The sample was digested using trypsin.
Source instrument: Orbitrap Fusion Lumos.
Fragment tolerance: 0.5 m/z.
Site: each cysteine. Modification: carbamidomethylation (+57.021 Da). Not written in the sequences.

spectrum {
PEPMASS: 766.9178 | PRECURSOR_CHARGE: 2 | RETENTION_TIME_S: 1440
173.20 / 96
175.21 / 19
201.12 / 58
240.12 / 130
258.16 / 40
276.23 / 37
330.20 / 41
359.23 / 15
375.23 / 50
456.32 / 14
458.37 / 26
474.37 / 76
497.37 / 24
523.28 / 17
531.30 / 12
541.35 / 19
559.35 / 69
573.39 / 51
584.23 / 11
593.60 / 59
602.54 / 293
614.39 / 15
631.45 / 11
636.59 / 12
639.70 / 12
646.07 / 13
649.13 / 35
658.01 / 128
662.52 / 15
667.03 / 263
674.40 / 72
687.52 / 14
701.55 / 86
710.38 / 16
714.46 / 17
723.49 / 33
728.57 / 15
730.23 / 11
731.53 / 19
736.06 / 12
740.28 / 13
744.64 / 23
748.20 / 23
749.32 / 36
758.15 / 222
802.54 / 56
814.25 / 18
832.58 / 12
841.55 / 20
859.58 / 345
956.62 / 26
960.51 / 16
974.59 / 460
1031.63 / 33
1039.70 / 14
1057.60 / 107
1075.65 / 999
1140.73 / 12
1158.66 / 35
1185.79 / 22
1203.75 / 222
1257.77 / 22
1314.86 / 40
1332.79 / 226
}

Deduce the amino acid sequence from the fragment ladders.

The precursor's neutral mass is 1531.821 Da, given m/z 766.9178 and charge 2+.

y series, C-terminal residue first, counted from water plus a proton (19.018):
y1 175.21: +156.19 = R
y2 276.23: +101.02 = T
y3 375.23: +99.00 = V
y4 474.37: +99.14 = V
y5 573.39: +99.02 = V
y6 701.55: +128.16 = K/Q
y7 802.54: +100.99 = T
y8 859.58: +57.04 = G
y9 974.59: +115.01 = D
y10 1075.65: +101.06 = T
y11 1203.75: +128.10 = K/Q
y12 1332.79: +129.04 = E
Intact peptide (MH+) less the final y ion: 200.04 = possibly A + E, or L/I + S, or T + V (order not shown)

Series: b; read from: N-terminus; start: a proton (1.007):
b2 201.12: +200.11 = possibly A + E, or L/I + S, or T + V (order not shown)
b3 330.20: +129.08 = E
b4 458.37: +128.17 = K/Q
b5 559.35: +100.98 = T
b6 674.40: +115.05 = D
b(n) 960.51: +286.11 = a gap (residues unknown)
b(n) 1158.66: +198.15 = possibly P + T, or V + V (order not shown)
b(n) 1257.77: +99.11 = V
Gap between the last b ion and the whole peptide (MH+, less water): 257.05 = possibly A + W, or C(+57.02) + P, or E + K/Q, or R + T (order not shown)

What the steps support is {200.11}E(K/Q)TDGT(K/Q)VVVTR; they leave the rest open.

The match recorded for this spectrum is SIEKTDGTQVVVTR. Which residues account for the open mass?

200.11: SI, 200.116 by calculation
Its calculated mass is 1531.821 Da, and the precursor gives 1531.821.

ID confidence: 0.99
Assignments:
- y10+, 1075.65
- y9+, 974.59
- y8+, 859.58
- y11++, 602.54
- y12++, 667.03
- y12+, 1332.79
- y11+, 1203.75
- precursor-H2O++, 758.15
- y12-H2O++, 658.01
- y10-H2O+, 1057.60
- a2+, 173.20
- y6+, 701.55
- y4+, 474.37
- b6+, 674.40
- b5+, 559.35
- b2+, 201.12
- y7+, 802.54
- y5+, 573.39
- y3+, 375.23
- b3+, 330.20
- y12-H2O+, 1314.86
- y2-H2O+, 258.16
- y2+, 276.23
- b11+, 1158.66
- a10+, 1031.63
- y13++, 723.49
- b4+, 458.37
- y9-H2O+, 956.62
- y11-H2O+, 1185.79
- b12+, 1257.77
- y8-H2O+, 841.55
- y1+, 175.21
- b9+, 960.51